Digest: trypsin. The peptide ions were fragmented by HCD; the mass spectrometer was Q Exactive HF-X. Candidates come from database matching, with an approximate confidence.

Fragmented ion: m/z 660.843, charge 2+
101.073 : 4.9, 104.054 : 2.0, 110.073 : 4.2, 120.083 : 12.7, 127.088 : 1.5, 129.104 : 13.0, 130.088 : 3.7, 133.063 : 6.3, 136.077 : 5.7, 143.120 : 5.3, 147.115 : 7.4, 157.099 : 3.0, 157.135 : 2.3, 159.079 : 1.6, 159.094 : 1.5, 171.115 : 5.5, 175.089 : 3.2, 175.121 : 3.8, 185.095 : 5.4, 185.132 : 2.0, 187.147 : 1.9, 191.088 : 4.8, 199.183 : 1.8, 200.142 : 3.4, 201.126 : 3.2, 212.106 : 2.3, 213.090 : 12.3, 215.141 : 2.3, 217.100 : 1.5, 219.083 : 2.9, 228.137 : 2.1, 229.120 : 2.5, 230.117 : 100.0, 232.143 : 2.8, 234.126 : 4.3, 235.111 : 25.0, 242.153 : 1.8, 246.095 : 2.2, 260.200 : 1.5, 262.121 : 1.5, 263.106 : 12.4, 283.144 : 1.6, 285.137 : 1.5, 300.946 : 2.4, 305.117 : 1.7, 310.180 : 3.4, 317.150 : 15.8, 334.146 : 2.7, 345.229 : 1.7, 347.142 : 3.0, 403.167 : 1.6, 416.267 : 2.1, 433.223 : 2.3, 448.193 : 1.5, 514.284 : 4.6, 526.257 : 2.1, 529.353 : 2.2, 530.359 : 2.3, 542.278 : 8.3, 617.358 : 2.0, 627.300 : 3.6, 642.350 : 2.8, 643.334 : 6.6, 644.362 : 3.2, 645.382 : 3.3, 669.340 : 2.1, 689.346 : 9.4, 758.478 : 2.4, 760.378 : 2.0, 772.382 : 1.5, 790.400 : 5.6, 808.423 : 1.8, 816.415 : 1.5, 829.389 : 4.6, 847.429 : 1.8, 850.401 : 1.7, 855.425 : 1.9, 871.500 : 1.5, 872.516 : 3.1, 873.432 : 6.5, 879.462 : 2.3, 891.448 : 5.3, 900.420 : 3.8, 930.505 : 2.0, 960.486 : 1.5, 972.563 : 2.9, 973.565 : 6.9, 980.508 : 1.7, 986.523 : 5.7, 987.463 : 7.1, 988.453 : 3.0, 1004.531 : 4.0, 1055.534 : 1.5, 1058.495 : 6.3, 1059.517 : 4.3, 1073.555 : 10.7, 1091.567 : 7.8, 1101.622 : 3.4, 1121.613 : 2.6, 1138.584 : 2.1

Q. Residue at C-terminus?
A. That is asparagine (N).

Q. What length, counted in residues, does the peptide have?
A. The peptide has 12 residues.

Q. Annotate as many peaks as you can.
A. y1 +N (133.063), y2 +P (230.117), y3 +S (317.150), b2 +VA (171.115), b3 +A (242.153), b5 +YH (542.278), b6 +F (689.346), b7 +T (790.400), b8 +T (891.448), b9 +L (1004.531), b10 +S (1091.567), y2-H2O (212.106), y2-NH3 (213.090), b7-H2O (772.382), b8-H2O (873.432), b9-H2O (986.523), b10-H2O (1073.555), a2 (143.120), a5 (514.284), int. SP-CO (157.099), int. SP (185.095), int. TL-CO (187.147), int. LS (201.126), int. TL (215.141), int. AY (235.111), int. HF (285.137), imm H (110.073), imm F (120.083), imm Y (136.077)

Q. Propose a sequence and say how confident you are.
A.
* VAAYHFTTLSPN 0.99

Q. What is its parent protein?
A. GTPase Obg (obgE, A0AB35G1U7, Leuconostoc gelidum), residues 186 to 197; number of other genes with the same peptide: 2.

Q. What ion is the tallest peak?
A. Ion: y2. m/z: 230.117. Corresponds to the last 2 residues (PN), charge 1+.

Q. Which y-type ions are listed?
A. y1, y2 and y3.